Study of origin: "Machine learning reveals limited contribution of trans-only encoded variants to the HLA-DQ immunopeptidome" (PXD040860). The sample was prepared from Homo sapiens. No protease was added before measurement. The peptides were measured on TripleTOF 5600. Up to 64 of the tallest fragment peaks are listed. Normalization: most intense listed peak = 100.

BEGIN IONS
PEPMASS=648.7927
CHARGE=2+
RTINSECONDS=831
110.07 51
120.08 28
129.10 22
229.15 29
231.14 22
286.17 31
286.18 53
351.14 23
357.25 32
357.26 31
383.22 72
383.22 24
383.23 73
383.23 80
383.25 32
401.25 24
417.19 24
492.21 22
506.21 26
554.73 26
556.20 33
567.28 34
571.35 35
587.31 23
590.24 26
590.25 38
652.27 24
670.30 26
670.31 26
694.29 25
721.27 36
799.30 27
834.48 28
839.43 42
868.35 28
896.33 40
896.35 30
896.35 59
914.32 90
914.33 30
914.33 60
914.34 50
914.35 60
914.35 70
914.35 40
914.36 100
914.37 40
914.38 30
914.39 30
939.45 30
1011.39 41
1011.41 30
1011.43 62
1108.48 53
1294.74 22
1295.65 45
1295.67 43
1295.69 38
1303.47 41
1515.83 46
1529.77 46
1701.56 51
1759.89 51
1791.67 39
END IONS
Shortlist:
  FPNHACEDPPAV | 99%
Modifications: none | Calculated mass: 1295.5605 Da | Mass error: +8.0 ppm | Measured neutral mass: 1295.571 Da | Order not fixed by the main ion series: F1-A5
Marked peaks: imm(H) (110.07), imm(F) (120.08), y3 (286.18), y4 (383.23), b9++ (506.21), b10++ (554.73), b5 (567.28), b11++ (590.25), b6-H2O (652.27), b6 (670.30), b7 (799.30), b8-H2O (896.33), b8 (914.35), b9 (1011.39), b10 (1108.48)